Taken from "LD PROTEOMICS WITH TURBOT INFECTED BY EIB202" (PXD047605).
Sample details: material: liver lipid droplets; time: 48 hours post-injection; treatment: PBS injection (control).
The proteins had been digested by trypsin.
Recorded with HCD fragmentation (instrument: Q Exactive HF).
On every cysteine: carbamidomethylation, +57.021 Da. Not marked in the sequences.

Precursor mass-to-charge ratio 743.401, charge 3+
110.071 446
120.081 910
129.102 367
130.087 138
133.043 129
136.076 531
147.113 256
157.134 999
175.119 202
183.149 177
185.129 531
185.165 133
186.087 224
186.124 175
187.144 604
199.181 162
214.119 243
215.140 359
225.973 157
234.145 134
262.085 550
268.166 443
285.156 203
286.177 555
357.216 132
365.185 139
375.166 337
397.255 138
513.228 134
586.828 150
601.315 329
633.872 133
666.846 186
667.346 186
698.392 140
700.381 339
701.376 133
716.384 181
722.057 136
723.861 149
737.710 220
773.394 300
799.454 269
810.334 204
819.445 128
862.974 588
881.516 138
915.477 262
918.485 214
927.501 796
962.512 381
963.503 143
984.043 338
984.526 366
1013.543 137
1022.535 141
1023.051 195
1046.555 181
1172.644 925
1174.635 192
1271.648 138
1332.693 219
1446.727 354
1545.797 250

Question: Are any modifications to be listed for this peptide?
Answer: No, nothing to report.

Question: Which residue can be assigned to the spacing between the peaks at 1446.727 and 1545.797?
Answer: The step is 99.070; valine (V) has residue mass 99.068 and matches it.

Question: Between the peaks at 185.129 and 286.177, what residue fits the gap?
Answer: gap=101.048; residue=threonine (T); residue mass=101.048

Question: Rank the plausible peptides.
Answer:
1) AITIANVVNCPLYVVHVMSK, probability 0.99

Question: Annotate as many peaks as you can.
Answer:
157.134: a(2)+
1172.644: y(10)+
187.144: internal IT-CO
286.177: b(3)+
136.076: imm(Y)
185.129: b(2)+
110.071: imm(H)
268.166: b(3)-H2O+
962.512: y(8)+
129.102: y(1)-H2O+
215.140: internal IT
1446.727: y(12)+
700.381: y(6)+
601.315: y(5)+
773.394: y(13)++
799.454: y(7)+
915.477: y(16)++
147.113: y(1)+
1545.797: y(13)+
214.119: internal NV
186.087: internal AN
1332.693: y(11)+
285.156: internal ANV
667.346: y(11)++ 13C
666.846: y(11)++
186.124: internal NV-CO
586.828: y(10)++
723.861: y(12)++
963.503: y(17)-NH3++
1022.535: y(18)++
365.185: y(3)+
130.087: y(1)-NH3+
1013.543: y(18)-H2O++
234.145: y(2)+
133.043: imm(C(cam))

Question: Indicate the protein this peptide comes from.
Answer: Dihydropyrimidinase (DPYS, A0A8D3CSU1), residues 236 to 255 (shared; other genes: 1).

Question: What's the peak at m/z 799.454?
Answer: The ion y(7)+ accounts for m/z 799.454: the last 7 residues (VVHVMSK), charge 1+.

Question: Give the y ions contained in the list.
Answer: y1, y2, y3, y5, y6, y7, y8, y10, y11, y12, y13, y16 and y18.

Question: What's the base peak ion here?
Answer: The ion a(2)+ gives the peak at m/z 157.134; it corresponds to the first 2 residues (AI), charge 1+, minus CO.